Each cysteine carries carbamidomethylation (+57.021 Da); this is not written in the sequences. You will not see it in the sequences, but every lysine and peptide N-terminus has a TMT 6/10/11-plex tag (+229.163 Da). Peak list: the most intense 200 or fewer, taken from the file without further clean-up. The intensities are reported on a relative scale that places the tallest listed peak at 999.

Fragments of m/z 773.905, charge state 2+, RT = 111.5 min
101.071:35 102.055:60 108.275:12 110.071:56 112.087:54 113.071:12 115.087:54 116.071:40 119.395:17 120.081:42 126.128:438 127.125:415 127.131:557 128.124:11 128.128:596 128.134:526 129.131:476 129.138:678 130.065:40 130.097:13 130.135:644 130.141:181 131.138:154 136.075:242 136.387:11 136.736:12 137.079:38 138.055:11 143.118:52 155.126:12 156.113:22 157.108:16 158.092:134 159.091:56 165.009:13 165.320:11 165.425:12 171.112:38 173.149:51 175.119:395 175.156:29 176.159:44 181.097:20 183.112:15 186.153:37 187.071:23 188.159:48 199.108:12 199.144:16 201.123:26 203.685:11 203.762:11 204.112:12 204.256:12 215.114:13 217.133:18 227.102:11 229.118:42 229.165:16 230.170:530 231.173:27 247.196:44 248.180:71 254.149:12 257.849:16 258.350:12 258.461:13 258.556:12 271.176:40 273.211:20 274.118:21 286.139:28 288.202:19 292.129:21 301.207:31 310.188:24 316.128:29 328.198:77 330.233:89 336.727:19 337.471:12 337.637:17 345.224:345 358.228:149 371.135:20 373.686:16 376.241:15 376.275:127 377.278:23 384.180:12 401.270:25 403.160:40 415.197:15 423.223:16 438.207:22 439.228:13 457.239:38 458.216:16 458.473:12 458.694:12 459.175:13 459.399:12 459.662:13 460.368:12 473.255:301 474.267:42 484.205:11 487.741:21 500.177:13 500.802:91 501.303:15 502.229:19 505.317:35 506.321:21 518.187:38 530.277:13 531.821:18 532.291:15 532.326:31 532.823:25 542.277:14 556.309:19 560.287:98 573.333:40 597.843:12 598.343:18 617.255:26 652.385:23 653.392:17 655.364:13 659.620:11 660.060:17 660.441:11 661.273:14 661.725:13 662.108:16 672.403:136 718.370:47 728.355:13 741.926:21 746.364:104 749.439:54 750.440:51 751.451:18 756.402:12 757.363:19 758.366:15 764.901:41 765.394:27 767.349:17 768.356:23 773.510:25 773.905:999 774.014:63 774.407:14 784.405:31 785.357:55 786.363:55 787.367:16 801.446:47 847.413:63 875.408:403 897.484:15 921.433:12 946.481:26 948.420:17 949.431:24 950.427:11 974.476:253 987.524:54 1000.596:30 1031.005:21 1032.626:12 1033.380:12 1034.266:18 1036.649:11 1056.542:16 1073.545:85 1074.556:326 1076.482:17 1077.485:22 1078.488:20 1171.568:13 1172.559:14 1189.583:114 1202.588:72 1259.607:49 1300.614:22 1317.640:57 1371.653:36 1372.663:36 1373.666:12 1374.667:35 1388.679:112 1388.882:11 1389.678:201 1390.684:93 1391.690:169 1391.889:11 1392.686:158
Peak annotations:
y1 +R 175.119
y2 +L 288.202
y3 +G 345.224
y4 +E 474.267
y5 +V 573.333
y6 +V 672.403
y7 +E 801.446
y8 +W 987.524
y9 +S 1074.556
y10 +D 1189.583
b1 +Q 358.228
b2 +D 473.255
b3 +S 560.287
b4 +W 746.364
b5 +E 875.408
b6 +V 974.476
b7 +V 1073.545
b8 +E 1202.588
b9 +G 1259.607
y1-H2O 157.108
y1-NH3 158.092
y2-NH3 271.176
y3-NH3 328.198
y4-NH3 457.239
y5-NH3 556.309
y9-H2O 1056.542
y10-H2O 1171.568
y10-NH3 1172.559
b3-H2O 542.277
b4-H2O 728.355
a1 330.233
a3 532.291
a4 718.370
a5 847.413
a6 946.481
precursor-H2O^2 764.901
precursor-NH3^2 765.394
precursor^2 773.905
GL-CO internal 143.118
GL internal 171.112
EG internal 187.071
VV internal 199.144
EV-CO internal 201.123
EV internal 229.118
SW internal 274.118
VEG internal 286.139
WE internal 316.128
SWE internal 403.160
WEV internal 415.197
SWEV internal 502.229
DSWE internal 518.187
Q immonium 101.071
E immonium 102.055
R-NH3 immonium 112.087
W immonium 159.091
cleaved tag 230.170
reporter ion 126.128
reporter ion 127.125
reporter ion 127.131
reporter ion 128.124
reporter ion 128.128
reporter ion 128.134
reporter ion 129.131
reporter ion 129.138
reporter ion 130.135
reporter ion 130.141
reporter ion 131.138
cleaved tag+i 231.173
precursor^2+i 774.407
Peptide: QDSWEVVEGLR, probability 99%
Formula: C65[13C]4H108N17[15N]O22 | Calculated monoisotopic mass: 1545.7990 Da | Bonds covered: 10 of 10 | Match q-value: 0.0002 | Precursor neutral mass: 1545.795 Da

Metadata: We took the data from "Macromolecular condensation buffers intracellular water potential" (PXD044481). Material from Mus musculus was analysed. Conditions of this sample: material: primary lung fibroblasts; tmt channels: control, hypoosmotic, hyperosmotic, low temperature, high temperature (duplicates) mixed in one run. Digest: trypsin. The peptide ions were fragmented by HCD; the mass spectrometer was Q Exactive.